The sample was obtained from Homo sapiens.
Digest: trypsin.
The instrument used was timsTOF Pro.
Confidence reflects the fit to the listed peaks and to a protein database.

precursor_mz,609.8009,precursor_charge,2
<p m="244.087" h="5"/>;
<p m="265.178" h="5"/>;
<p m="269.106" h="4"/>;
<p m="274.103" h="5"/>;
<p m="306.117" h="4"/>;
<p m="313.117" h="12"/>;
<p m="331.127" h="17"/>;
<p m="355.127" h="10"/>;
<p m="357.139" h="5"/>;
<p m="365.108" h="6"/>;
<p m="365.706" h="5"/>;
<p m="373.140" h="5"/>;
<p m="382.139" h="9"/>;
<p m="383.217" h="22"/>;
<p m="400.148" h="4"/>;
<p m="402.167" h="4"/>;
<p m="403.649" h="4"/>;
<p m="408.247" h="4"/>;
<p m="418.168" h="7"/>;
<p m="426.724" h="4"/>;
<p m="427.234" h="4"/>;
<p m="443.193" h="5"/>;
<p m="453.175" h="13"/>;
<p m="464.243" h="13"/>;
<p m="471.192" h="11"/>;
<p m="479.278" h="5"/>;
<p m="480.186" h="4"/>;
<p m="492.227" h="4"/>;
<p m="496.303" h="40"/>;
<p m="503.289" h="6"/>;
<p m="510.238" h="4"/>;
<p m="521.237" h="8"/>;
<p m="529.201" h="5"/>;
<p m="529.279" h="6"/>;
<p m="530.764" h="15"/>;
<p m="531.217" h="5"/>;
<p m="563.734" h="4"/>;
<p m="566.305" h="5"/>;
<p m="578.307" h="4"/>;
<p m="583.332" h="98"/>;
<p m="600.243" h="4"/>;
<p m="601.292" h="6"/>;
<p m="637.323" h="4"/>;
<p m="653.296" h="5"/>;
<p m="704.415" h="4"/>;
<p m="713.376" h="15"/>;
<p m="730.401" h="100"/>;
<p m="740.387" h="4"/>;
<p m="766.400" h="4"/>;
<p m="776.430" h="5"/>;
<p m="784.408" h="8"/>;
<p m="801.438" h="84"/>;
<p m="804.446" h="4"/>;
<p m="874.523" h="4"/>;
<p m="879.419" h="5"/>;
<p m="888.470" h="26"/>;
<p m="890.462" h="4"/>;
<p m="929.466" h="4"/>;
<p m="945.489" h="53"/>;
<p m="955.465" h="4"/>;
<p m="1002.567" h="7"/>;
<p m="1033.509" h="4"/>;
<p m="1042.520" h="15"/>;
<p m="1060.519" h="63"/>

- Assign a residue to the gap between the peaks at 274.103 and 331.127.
  Observed difference: 57.024. Matching residue: glycine (G). Residue mass: 57.021.

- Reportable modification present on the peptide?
  Nope.

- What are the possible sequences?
  SADGSAFSLAHR
Reliability: high, 99%
Alternatives: none

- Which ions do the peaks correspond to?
  * 383.217 = y3
* 496.303 = y4
* 583.332 = y5
* 730.401 = y6
* 365.706 = y6(2+)
* 801.438 = y7
* 888.470 = y8
* 945.489 = y9
* 1060.519 = y10
* 530.764 = y10(2+)
* 274.103 = b3
* 331.127 = b4
* 479.278 = y4-17
* 566.305 = y5-17
* 713.376 = y6-17
* 784.408 = y7-17
* 464.243 = y9-18(2+)
* 1042.520 = y10-18
* 313.117 = b4-18
* 400.148 = b5-18
* 601.292 = precursor-17(2+)

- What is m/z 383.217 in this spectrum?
  Peak at m/z 383.217, assigned y3: the last 3 residues (AHR), charge 1+.

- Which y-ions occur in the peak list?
  y3, y4, y5, y6, y7, y8, y9 and y10.

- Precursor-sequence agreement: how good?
  +6.8 ppm, based on a calculated m/z of 609.7967.

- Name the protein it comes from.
  1-phosphatidylinositol 4,5-bisphosphate phosphodiesterase delta-1 (PLCD1, P51178), residues 281 to 292.